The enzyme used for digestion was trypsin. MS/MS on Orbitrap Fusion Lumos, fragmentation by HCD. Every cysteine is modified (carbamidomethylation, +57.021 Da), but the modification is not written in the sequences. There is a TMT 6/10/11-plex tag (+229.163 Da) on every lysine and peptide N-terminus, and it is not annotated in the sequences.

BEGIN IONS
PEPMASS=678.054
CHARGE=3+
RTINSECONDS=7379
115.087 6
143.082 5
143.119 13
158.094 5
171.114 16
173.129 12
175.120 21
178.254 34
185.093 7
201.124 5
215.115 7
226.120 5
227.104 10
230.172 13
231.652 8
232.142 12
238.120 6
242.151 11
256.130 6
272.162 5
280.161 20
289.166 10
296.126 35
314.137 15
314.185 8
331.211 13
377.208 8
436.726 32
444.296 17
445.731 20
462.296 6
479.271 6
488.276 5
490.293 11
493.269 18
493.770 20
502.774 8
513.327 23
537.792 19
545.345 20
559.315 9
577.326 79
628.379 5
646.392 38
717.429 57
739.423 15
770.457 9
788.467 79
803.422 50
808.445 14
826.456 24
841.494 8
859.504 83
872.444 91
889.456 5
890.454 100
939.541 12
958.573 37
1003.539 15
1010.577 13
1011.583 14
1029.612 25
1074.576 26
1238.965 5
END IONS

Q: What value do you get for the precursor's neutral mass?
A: Neutral mass = 3 × (m/z − 1.00728) = 2031.140 Da.

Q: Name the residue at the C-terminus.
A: Arginine, symbol R.

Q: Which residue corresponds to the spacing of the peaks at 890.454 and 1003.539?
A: Observed difference: 113.085. Matching residue: leucine or isoleucine (L/I). Residue mass: 113.084.

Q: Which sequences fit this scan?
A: M(ox)ISPQ(deam)SIAVAAATTLVGR - 98%

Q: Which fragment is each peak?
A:
  175.120 y1+
  232.142 y2+
  331.211 y3+
  444.296 y4+
  545.345 y5+
  646.392 y6+
  717.429 y7+
  788.467 y8+
  859.504 y9+
  958.573 y10+
  1029.612 y11+
  377.208 b1+
  490.293 b2+
  577.326 b3+
  803.422 b5+
  890.454 b6+
  1003.539 b7+
  1074.576 b8+
  158.094 y1-NH3+
  215.115 y2-NH3+
  314.185 y3-NH3+
  628.379 y6-H2O+
  770.457 y8-H2O+
  841.494 y9-H2O+
  513.327 b3-CH4SO+
  559.315 b3-H2O+
  739.423 b5-CH4SO+
  826.456 b6-CH4SO+
  872.444 b6-H2O+
  939.541 b7-CH4SO+
  1010.577 b8-CH4SO+
  462.296 a2+
  115.087 internal-AA-CO
  143.082 internal-AA
  143.119 internal-AV-CO
  171.114 internal-AV
  173.129 internal-IS-CO
  185.093 internal-SP
  201.124 internal-IS
  227.104 internal-PQ(deam)
  242.151 internal-AVA
  272.162 internal-SIA
  296.126 internal-SPQ(deam)-H2O
  314.137 internal-SPQ(deam)
  230.172 tag ion
  1011.583 b8-CH4SO+ iso1

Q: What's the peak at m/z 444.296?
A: The peak at m/z 444.296 belongs to y4+, i.e. the last 4 residues (LVGR), charge 1+.

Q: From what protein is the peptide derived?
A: L-lactate permease (Dhaf_3406, B8FPJ2), residues 492 to 509.

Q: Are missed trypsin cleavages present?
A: No missed cleavages.